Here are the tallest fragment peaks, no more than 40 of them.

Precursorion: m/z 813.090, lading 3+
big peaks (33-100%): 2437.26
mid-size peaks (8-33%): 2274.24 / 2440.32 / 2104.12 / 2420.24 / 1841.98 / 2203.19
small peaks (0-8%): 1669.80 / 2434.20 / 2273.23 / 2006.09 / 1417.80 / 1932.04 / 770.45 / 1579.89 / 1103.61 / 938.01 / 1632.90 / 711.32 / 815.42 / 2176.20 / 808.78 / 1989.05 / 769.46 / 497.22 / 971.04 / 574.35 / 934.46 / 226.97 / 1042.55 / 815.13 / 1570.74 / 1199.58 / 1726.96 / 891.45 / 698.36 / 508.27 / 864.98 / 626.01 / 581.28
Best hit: WFYVDFGGVKPVGSEPVPK[hydroxyisobutyryl]SR
Reliability: 30%
Measured neutral mass: 2436.248 Da
Peak assignments: b3 (497.22) | b12++ (698.36) | b5 (711.32) | y6 (769.46) | y18++ (971.04) | y9 (1042.55) | b10 (1199.58) | y15 (1579.89) | y16 (1726.96) | y17 (1841.98) | y19 (2104.12) | parent (2437.26)

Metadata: Material from Mus musculus was analysed. The sample: material: kidney. Peptides were generated by digestion with trypsin. The instrument in this experiment was timsTOF Pro. Fragment m/z values are singly charged equivalents where a charge could be assigned, and as recorded otherwise.